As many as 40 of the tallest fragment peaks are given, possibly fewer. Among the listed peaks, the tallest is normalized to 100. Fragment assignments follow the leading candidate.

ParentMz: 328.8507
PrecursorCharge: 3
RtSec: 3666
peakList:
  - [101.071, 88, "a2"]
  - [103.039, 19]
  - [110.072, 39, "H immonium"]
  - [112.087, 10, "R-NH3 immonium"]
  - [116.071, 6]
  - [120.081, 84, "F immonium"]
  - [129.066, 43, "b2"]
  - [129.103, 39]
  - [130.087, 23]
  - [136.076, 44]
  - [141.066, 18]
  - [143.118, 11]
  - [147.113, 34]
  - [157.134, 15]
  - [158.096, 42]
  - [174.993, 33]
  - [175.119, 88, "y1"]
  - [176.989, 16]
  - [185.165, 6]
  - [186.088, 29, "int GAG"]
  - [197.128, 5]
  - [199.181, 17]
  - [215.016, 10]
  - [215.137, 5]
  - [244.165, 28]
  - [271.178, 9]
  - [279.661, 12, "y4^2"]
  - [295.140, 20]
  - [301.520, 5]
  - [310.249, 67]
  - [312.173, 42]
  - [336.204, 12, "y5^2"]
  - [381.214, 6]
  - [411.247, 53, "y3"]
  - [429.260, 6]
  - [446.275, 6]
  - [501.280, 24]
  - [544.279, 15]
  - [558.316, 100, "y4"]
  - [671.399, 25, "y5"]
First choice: AGAGGIFVHR (99%)
PTMs: none | Calculated mass: 983.5301 Da | Mass error: +0.2 ppm | Matched intensity: 51% | Backbone bonds with an ion: 5 of 9 | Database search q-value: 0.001 | Protein: NADH dehydrogenase [ubiquinone] flavoprotein 2, mitochondrial (ndufv2, Q6PBX8) | Location: 28-37 | Species: Danio rerio | Order taken from the database: A1-G2, A3-G5, V8-H9

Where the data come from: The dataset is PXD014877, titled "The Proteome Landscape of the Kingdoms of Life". The sample: organism: Gallus gallus; fraction: high-pH fraction 7. Digested with trypsin. Instrument and fragmentation method: Q Exactive, HCD.